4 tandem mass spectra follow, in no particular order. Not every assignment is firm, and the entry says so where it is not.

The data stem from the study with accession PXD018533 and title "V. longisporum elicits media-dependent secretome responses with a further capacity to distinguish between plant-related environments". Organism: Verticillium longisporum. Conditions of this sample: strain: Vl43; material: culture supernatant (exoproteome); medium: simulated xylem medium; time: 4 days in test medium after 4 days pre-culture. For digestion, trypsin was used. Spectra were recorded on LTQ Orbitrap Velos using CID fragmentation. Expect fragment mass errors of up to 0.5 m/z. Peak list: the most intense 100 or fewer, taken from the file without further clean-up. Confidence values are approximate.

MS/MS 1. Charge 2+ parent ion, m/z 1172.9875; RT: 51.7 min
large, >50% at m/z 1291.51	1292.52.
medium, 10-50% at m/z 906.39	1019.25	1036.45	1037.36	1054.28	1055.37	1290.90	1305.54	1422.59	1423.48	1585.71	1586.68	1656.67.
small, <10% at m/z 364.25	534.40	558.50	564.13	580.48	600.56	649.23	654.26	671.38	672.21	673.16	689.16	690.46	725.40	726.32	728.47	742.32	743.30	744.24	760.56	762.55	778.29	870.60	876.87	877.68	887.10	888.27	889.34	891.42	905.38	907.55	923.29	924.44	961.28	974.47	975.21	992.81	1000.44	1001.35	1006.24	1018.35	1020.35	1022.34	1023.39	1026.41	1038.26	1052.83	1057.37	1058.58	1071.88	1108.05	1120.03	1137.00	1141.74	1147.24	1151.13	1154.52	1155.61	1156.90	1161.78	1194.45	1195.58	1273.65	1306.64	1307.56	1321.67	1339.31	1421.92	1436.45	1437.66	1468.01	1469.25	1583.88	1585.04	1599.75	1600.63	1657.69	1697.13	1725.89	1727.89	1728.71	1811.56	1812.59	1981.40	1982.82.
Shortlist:
1. SDGTNE(me)AAYMPGMEDLDGIGC(cam)K [high]
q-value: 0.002
Order taken from the database: S1-D2, G3-A7, G12-L16, G18-I19, G20-K22
Fragment ions: y3 364.25 | y6 649.23 | b8-18 742.32 | b8-17 743.30 | b9-18 905.38 | b9-17 906.39 | b9-17 13C 907.55 | b9 923.29 | b9 13C 924.44 | a10 1026.41 | b10-18 1036.45 | b10 1054.28 | b10 13C 1055.37 | y20^2 1071.88 | y11 1194.45 | y11 13C 1195.58 | y12 1291.51 | y12 13C 1292.52 | y13 1422.59 | y13 13C 1423.48 | y14 1585.71 | y14 13C 1586.68 | y15 1656.67 | y15 13C 1657.69 | b17 1811.56 | b17 13C 1812.59

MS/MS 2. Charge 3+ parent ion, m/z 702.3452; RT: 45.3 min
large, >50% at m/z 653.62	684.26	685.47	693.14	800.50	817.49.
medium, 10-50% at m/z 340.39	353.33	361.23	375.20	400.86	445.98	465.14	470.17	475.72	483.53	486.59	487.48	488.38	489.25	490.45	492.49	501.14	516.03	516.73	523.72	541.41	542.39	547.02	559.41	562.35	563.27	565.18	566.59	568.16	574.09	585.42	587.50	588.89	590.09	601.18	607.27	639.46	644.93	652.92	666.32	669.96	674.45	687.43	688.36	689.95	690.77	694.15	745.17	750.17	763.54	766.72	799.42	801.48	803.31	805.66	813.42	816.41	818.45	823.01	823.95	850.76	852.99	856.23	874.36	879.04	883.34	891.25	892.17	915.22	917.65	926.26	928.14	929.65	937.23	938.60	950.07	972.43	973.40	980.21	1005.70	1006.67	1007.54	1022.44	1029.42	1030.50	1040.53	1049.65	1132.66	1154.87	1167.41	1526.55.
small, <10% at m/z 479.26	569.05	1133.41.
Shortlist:
1. Q(deam)SM(ox)GGEPIGVGFQPTNIDIK [high]
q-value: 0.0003
Order taken from the database: Q1-E6, P7-I8, P14-N16, D18-K20
Fragment ions: y3 375.20 | y8^2 465.14 | y4 488.38 | b11^2 516.03 | b6 607.27 | b13^2 653.62 | y14^2 750.17 | b8-18 799.42 | y7 800.50 | y7 13C 801.48 | b8 817.49 | b9 874.36 | b10 973.40 | y10 1132.66

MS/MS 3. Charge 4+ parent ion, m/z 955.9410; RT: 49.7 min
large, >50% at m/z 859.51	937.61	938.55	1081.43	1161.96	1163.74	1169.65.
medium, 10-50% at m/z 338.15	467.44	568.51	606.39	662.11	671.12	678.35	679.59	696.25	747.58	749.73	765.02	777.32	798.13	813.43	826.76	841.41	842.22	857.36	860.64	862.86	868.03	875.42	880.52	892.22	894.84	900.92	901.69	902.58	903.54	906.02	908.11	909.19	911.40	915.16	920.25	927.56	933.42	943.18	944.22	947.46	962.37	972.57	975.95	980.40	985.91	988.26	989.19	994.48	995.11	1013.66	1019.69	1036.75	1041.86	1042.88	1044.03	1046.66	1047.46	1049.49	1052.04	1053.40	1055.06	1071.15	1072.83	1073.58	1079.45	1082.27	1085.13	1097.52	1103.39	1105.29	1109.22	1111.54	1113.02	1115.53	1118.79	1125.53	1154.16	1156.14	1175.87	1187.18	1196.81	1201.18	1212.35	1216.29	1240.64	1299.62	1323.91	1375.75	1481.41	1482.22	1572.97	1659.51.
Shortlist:
1. DAQYWTTAGSNGAFTSPAM(ox)KPGTYTQ(deam)VLYQTEYR [very low]
2. DAQYWTTAGSN(deam)GAFTSPAMKP(ox)GTYTQVLYQTEYR [very low]
3. DAQYWTTAGSN(deam)GAFTSPAM(ox)KPGTYTQVLYQTEYR [very low]
4. DAQ(deam)YWTTAGSNGAFTSPAM(ox)KPGTYTQVLYQTEYR [very low]
Localization is not certain.
Fragment ions for the first candidate: y2 338.15 | y3 467.44 | y4 568.51 | y5 696.25 | y6 859.51 | y6 13C 860.64 | b8 937.61 | y7 972.57 | y27^3 985.91 | b9 994.48 | y29^3 1053.40 | b10 1081.43 | y30^3 1115.53 | y19^2 1125.53 | y31^3 1169.65 | b26^2 1375.75

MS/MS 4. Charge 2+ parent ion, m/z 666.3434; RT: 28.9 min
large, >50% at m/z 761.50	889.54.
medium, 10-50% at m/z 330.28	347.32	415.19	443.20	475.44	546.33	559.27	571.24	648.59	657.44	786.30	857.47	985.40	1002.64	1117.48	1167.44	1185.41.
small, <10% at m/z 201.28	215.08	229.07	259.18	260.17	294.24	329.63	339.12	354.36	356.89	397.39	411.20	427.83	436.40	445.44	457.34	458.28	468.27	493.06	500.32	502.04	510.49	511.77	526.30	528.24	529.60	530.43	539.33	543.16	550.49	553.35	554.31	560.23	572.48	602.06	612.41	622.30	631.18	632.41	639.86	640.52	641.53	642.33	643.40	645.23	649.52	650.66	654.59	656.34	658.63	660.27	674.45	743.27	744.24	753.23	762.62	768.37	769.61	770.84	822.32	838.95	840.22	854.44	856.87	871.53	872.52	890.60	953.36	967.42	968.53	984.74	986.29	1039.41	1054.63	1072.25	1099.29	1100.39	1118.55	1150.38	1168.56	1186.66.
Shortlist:
1. AE(me)DLQSQAQSLK [high]
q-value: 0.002
Order taken from the database: A1-E2
Fragment ions: b2 215.08 | y2 260.17 | b3 or y3-17 330.28 | y3 347.32 | a4 415.19 | b4 443.20 | y8^2 445.44 | y4-18 457.34 | y4 475.44 | y5-18 528.24 | y5 546.33 | b5-18 553.35 | y10^2 559.27 | b5 571.24 | y6-18 656.34 | precursor-18^2 657.44 | y6 674.45 | y7 761.50 | y7 13C 762.62 | b7-18 768.37 | b7 786.30 | b8 857.47 | y8-18 871.53 | y8-17 872.52 | y8 889.54 | y8 13C 890.60 | b9-18 967.42 | b9 985.40 | b9 13C 986.29 | y9 1002.64 | b10-18 1054.63 | y10 1117.48 | y10 13C 1118.55 | b11-18 1167.44 | b11 1185.41